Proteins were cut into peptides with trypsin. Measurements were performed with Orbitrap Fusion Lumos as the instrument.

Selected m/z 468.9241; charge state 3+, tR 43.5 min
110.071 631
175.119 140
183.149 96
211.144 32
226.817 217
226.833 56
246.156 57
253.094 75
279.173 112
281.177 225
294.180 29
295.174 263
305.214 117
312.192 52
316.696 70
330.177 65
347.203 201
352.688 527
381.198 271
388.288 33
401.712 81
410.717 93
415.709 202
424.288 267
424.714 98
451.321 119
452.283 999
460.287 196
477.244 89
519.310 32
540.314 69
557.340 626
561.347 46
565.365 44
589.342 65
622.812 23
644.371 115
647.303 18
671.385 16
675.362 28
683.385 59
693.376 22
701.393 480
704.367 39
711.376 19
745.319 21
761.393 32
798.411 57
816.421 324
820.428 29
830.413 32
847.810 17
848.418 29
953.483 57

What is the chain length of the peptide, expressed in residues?
10 amino acid residues.

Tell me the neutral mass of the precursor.
Neutral mass = 3 × (m/z − 1.00728) = 1403.750 Da.

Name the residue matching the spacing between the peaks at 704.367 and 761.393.
The gap equals 57.026 and corresponds to glycine (G), which has a residue mass of 57.021.

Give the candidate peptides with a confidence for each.
[+304.2071]-FHDGSPITAR (99%)

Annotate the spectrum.
452.283 = b1 | 110.071 = Imm-H | 557.340 = y5 | 352.688 = b3^2 | 701.393 = y7 | 816.421 = y8 | 381.198 = b4^2 | 424.288 = a1 | 295.174 = b2^2 | 415.709 = b5-18^2 | 347.203 = y3 | 460.287 = y4 | 175.119 = y1 | 305.214 = cleaved tag | 644.371 = y6 | 279.173 = y5^2 | 424.714 = b5^2 | 183.149 = PI-28 internal | 477.244 = y9^2 | 253.094 = HD internal | 540.314 = y5-17 | 330.177 = y3-17 | 589.342 = b2 | 683.385 = y7-18 | 246.156 = y2 | 953.483 = y9 | 798.411 = y8-18 | 312.192 = PIT internal | 561.347 = a2 | 704.367 = b3 | 211.144 = PI internal | 761.393 = b4 | 830.413 = b5-18 | 820.428 = a5 | 294.180 = PIT-18 internal | 848.418 = b5

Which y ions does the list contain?
y1, y2, y3, y4, y5, y6, y7, y8 and y9.

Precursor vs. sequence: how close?
With a calculated m/z of 468.9233, the error comes to +1.6 ppm.

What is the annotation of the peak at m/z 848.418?
m/z 848.418 = b5; the first 5 residues (FHDGS), charge 1+.